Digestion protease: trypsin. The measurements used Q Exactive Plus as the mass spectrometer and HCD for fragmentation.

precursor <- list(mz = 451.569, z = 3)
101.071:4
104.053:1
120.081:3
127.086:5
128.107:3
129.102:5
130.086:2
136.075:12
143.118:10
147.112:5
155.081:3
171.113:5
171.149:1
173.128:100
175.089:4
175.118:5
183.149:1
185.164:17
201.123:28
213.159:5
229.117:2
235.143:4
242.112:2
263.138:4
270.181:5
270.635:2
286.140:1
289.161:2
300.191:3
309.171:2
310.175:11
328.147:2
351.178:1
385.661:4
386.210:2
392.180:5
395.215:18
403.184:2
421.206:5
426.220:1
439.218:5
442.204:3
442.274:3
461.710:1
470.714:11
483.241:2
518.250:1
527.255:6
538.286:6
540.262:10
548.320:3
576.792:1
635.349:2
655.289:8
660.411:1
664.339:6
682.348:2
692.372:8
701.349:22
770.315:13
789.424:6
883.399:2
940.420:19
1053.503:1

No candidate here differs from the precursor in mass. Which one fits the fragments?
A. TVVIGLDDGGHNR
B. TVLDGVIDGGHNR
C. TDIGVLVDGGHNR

TVVIGLDDGGHNR, option A. b and y ions matched: 19 for A, 10 for B and 8 for C.

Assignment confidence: very strong, 99%
Ions assigned: 175.118 -> y1 | 289.161 -> y2 | 426.220 -> y3 | 483.241 -> y4 | 540.262 -> y5 | 270.635 -> y5^2 | 655.289 -> y6 | 328.147 -> y6^2 | 770.315 -> y7 | 385.661 -> y7^2 | 883.399 -> y8 | 442.204 -> y8^2 | 940.420 -> y9 | 470.714 -> y9^2 | 1053.503 -> y10 | 527.255 -> y10^2 | 576.792 -> y11^2 | 201.123 -> b2 | 300.191 -> b3 | 461.710 -> y9-H2O^2 | 518.250 -> y10-H2O^2 | 173.128 -> a2 | 143.118 -> int IG-CO | 171.113 -> int IG | 185.164 -> int VI-CO | 213.159 -> int VI | 229.117 -> int LD | 270.181 -> int VIG | 286.140 -> int GLD